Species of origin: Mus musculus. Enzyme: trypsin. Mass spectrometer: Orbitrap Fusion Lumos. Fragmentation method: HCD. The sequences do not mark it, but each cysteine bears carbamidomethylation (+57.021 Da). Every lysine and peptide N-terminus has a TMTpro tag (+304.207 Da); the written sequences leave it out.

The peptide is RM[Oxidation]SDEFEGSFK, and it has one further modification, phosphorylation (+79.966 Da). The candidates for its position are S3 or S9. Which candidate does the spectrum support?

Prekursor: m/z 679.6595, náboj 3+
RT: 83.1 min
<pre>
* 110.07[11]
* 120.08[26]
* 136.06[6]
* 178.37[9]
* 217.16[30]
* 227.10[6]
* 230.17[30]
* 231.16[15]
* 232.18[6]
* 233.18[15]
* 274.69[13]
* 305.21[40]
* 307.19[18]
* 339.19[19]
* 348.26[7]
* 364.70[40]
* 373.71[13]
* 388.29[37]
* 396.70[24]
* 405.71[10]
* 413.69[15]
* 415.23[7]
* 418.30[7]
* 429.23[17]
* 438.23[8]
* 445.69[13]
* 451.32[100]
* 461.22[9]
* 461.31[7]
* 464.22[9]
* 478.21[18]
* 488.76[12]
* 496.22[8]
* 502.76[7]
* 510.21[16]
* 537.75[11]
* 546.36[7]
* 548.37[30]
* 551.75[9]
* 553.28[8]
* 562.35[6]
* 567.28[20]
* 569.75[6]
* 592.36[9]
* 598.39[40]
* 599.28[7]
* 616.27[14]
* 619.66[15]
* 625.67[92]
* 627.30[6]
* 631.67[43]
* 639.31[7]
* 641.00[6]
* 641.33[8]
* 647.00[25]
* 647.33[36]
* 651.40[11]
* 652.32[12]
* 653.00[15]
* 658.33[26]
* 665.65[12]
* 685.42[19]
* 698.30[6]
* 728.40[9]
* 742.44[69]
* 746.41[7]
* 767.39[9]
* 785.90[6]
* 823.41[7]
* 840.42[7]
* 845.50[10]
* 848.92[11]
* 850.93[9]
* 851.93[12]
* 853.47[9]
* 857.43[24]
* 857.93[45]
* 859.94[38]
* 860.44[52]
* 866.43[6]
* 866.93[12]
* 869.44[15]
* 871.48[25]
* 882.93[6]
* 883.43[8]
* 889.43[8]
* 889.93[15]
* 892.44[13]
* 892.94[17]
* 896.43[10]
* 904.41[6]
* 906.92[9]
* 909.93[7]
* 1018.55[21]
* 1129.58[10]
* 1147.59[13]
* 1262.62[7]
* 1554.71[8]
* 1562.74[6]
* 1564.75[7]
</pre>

It is S3, and not S9, that fits y4 at 742.44, y5 at 871.48 and y6 at 1018.55. Localized to S3: RM[Oxidation]S[Phospho]DEFEGSFK.

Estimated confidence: secure
Peak identities:
- y1, 451.32
- y2, 598.39
- y3, 685.42
- y4, 742.44
- y5, 871.48
- y6, 1018.55
- y7, 1147.59
- y8, 1262.62
- b1, 461.31
- b1++, 231.16
- b4++, 445.69
- b5++, 510.21
- y5-H2O, 853.47
- y7-H2O, 1129.58
- b3-H3PO4++, 339.19
- b4-H3PO4++, 396.70
- b5-H3PO4++, 461.22
- b7-H3PO4++, 599.28
- precursor-H3PO4+++, 647.00
- precursor-CH4SO+++, 658.33
- imm. F, 120.08
- whole tag, 305.21
- precursor-H3PO4+++ 13C, 647.33